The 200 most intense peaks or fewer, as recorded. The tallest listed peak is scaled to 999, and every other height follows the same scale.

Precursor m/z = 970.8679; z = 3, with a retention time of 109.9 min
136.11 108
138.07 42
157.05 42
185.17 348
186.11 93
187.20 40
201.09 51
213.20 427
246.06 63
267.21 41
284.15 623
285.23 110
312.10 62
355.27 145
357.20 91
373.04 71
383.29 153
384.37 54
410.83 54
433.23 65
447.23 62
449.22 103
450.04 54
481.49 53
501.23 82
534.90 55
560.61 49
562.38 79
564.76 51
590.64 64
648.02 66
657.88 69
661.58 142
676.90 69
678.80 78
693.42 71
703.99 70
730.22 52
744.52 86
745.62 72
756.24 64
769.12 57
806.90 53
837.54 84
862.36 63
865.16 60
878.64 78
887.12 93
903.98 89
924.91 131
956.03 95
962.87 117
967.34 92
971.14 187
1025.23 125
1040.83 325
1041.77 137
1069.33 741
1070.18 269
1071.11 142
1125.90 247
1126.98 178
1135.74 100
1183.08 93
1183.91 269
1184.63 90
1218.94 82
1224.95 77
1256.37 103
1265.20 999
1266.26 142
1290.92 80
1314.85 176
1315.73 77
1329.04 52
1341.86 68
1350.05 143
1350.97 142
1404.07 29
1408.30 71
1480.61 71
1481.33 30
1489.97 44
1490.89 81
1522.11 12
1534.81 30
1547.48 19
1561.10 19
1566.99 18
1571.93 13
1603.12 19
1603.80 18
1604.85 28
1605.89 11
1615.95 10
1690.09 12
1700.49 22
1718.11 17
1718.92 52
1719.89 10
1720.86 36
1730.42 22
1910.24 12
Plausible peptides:
* VIAVYDLGGGTFDISILEIQKGVFEVK (prob. 99%)
Modified residues: none | Formula: C136H216N30O40 | Theoretical neutral mass: 2909.5790 Da | Share of listed intensity explained: 34% | From protein: Stress-70 protein, mitochondrial (Hspa9, P38647) | Location: 239-265
Peak identities:
  246.06 y2
  1489.97 y13
  1603.12 y14
  1718.11 y15
  1040.83 y19++
  1069.33 y20++
  1125.90 y21++
  1183.08 y22++
  1350.05 y25++
  213.20 b2
  284.15 b3
  383.29 b4
  357.20 y3-H2O
  1490.89 b15-H2O
  185.17 a2
  355.27 a4
  136.11 Imm-Y
  384.37 b4 M+1

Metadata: Derived from Mus musculus. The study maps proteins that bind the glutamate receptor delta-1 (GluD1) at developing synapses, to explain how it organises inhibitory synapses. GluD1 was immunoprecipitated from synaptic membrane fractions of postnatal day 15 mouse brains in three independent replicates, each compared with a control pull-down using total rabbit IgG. Recorded for this sample: strain: Swiss; material: brain synaptic membrane fraction; time: postnatal day 15; extract: immunoprecipitation, on-bead tryptic digest. Proteins were cut into peptides with trypsin. Measured on Orbitrap Fusion Lumos (HCD). Fragment masses are of low resolution, good to about 0.5 m/z.